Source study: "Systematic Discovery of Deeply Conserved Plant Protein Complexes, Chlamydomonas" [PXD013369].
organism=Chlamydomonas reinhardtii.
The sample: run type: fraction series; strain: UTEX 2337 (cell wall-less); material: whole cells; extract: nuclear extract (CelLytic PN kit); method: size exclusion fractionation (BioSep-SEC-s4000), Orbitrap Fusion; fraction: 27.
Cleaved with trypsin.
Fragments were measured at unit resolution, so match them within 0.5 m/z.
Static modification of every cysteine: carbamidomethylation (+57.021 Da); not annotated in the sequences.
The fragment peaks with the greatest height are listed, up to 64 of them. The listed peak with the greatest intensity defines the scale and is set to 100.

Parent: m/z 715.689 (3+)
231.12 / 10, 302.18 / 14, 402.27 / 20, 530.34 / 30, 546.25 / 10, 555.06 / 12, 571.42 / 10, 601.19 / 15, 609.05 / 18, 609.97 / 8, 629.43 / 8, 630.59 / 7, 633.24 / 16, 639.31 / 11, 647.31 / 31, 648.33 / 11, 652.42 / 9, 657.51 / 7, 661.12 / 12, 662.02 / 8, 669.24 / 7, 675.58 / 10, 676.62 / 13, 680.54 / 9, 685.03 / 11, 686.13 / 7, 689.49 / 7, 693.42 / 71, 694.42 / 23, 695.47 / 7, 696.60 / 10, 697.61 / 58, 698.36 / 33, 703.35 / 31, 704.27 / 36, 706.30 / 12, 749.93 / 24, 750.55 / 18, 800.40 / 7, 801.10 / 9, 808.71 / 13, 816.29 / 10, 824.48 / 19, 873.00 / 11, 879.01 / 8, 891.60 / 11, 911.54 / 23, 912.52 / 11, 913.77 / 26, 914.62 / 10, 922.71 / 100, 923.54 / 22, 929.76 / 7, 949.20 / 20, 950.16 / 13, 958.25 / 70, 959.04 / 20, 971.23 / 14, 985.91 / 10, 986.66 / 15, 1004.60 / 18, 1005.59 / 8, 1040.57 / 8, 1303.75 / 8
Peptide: VMAPFTPFLTESMYQNLR (confidence 99%)
PTMs: none
Formula: C98H149N23O27S2
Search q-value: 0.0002
Order taken from the database: V1-M2, P4-F5, P7-F8
Fragment matches: y(15) 2+ = 922.71, y(5) = 693.42, y(16) 2+ = 958.25, b(6) = 647.31, y(4) = 530.34, y(12) 2+ = 749.93, y(5) 13C = 694.42, y(7) = 911.54, y(16)-H2O 2+ = 949.20, y(3) = 402.27, y(6) = 824.48, b(9) = 1004.60, b(11)-H2O 2+ = 609.05, b(3) = 302.18, b(14) 2+ = 808.71, y(7) 13C = 912.52, b(6) 13C = 648.33, b(8) = 891.60, b(17) 2+ = 985.91, b(5) = 546.25, y(9) 2+ = 571.42, b(2) = 231.12, b(12)-H2O 2+ = 652.42, b(6)-H2O = 629.43, b(9) 13C = 1005.59, y(8) = 1040.57, b(16) 2+ = 929.76, y(13) 2+ = 800.40